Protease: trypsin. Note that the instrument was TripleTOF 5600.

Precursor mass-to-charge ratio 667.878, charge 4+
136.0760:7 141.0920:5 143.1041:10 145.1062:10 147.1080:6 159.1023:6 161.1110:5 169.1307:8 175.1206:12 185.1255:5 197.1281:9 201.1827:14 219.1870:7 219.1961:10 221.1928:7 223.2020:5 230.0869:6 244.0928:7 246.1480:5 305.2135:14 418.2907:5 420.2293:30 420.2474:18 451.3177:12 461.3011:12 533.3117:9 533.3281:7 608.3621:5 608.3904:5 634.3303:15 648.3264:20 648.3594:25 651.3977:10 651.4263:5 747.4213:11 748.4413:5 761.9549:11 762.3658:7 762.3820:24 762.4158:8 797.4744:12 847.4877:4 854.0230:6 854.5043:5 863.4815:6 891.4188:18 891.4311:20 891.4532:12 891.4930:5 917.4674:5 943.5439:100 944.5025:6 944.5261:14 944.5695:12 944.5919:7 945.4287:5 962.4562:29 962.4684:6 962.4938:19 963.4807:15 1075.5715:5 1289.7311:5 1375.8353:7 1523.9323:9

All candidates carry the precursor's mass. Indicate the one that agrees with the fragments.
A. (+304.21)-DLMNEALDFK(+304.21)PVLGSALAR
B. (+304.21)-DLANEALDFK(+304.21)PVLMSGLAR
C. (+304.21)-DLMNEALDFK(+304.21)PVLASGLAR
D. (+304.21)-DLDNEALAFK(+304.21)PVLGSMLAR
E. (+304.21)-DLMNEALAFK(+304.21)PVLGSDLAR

D, sequence (+304.21)-DLDNEALAFK(+304.21)PVLGSMLAR.

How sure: high
Ions assigned:
- 943.54: y9
- 648.36: b3
- 762.38: b4
- 891.43: b5
- 420.25: b1
- 634.33: y6
- 305.21: whole tag
- 175.12: y1
- 797.47: y12 2+
- 747.42: y7
- 761.95: y11 2+
- 533.33: b2
- 1375.84: y10
- 962.47: b6
- 863.48: b10 2+
- 854.02: y13 2+
- 945.43: b6-NH3
- 1075.57: b7